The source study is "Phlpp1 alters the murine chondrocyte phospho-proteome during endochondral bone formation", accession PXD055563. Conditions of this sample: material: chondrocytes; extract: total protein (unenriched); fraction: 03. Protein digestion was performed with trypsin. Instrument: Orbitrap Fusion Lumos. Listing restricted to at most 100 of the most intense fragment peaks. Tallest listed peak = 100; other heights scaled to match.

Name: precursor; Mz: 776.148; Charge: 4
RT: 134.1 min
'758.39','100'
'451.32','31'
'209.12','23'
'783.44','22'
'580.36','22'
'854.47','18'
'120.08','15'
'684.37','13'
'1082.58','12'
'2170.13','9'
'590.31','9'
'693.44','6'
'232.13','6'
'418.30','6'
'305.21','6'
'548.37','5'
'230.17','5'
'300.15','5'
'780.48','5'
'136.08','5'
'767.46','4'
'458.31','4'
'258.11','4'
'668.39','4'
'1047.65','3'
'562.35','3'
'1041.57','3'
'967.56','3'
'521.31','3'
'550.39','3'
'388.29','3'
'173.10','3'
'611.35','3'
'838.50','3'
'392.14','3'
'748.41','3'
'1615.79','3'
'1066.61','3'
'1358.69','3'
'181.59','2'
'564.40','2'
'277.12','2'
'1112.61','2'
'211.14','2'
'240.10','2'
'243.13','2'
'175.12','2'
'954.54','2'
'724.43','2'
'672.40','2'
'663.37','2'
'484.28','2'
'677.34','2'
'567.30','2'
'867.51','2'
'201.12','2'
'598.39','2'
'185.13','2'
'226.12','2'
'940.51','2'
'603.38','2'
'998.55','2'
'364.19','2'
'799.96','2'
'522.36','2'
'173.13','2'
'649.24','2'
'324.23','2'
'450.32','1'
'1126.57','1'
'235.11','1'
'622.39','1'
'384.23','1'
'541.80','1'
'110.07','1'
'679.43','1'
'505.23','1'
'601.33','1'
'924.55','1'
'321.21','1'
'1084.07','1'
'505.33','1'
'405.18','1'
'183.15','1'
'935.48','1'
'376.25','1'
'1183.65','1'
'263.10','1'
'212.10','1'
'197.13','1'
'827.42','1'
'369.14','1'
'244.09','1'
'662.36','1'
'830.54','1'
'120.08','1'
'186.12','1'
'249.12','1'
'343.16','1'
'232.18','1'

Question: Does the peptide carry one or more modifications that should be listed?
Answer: Yes. To be listed: a TMTpro tag on the N-terminus and a TMTpro tag on K23.

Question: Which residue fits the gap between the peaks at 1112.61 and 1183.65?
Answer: The gap amounts to 71.04; the matching residue is alanine (A) at residue mass 71.04.

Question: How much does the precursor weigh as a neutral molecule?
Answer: M = (m/z − 1.00728) × 4 = 3100.563 Da.

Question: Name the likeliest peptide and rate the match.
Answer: [+304.2071]-LCYVALDFEQEMATAASSSSLEK[+304.2071]
Confidence in the match: near certain, 99%

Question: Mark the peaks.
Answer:
  120.08 imm(F)
  136.08 imm(Y)
  300.15 ALD internal
  305.21 whole tag
  392.14 DFE internal
  405.18 FEQ internal
  418.30 b1+
  451.32 y1+
  505.23 LDFE internal
  521.31 b2+
  562.35 y2-H2O+
  580.36 y2+
  684.37 b3+
  693.44 y3+
  780.48 y4+
  783.44 b4+
  854.47 b5+
  867.51 y5+
  954.54 y6+
  967.56 b6+
  1041.57 y7+
  1082.58 b7+
  1112.61 y8+
  1183.65 y9+
  1358.69 b9+
  1615.79 b11+

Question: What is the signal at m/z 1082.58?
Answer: m/z 1082.58 is due to b7+, that is, the first 7 residues (LCYVALD), charge 1+.

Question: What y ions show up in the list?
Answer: y1, y2, y3, y4, y5, y6, y7, y8 and y9.